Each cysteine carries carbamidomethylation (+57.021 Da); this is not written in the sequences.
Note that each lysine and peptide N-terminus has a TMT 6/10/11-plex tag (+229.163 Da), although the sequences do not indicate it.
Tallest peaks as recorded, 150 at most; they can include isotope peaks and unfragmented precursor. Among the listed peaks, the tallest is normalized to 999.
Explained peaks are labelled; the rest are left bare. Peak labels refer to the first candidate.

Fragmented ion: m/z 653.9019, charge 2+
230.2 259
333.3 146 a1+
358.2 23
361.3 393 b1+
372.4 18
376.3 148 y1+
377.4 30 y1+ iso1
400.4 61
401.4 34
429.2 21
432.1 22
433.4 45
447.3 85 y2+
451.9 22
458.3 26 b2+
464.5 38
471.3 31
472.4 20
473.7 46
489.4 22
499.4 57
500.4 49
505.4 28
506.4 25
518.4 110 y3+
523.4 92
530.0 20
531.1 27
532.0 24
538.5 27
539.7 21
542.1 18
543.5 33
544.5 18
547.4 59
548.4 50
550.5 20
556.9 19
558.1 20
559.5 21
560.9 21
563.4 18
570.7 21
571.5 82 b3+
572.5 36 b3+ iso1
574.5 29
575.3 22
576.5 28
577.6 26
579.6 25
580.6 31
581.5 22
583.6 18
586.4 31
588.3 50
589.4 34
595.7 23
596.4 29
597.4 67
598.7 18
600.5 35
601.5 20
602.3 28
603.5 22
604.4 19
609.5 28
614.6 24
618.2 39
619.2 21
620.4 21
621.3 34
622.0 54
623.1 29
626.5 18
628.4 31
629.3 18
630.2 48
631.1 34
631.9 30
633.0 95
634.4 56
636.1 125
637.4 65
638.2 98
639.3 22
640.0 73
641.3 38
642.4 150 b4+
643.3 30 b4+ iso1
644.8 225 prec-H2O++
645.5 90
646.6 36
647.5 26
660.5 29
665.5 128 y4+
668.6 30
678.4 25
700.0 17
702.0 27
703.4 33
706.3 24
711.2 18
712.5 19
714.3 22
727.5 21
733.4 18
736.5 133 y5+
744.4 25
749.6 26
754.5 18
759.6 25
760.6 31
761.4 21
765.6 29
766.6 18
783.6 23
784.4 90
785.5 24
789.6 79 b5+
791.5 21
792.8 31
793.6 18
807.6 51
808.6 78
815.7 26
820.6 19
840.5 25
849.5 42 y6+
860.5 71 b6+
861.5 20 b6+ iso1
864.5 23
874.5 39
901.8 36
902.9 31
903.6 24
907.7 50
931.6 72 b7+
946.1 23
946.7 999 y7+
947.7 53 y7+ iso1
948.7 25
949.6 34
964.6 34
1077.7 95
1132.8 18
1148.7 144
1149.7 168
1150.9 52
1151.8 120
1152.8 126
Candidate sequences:
#1 MPIAFAAK (prob. 0.99)
Formula: C56[13C]8H105N11[15N]2O13S; Intensity explained: 38%; Precursor neutral mass: 1305.789 Da; Order taken from the database: none

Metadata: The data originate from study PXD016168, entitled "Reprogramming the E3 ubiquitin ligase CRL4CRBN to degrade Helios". organism=Homo sapiens. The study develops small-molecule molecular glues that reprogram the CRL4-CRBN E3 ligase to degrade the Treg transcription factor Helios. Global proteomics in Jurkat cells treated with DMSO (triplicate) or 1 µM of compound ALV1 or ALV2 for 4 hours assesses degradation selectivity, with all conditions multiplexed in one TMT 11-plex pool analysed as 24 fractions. Digested with trypsin. Fragment spectra were generated by CID and measured on Orbitrap Fusion Lumos. Fragment tolerance: 0.5 m/z.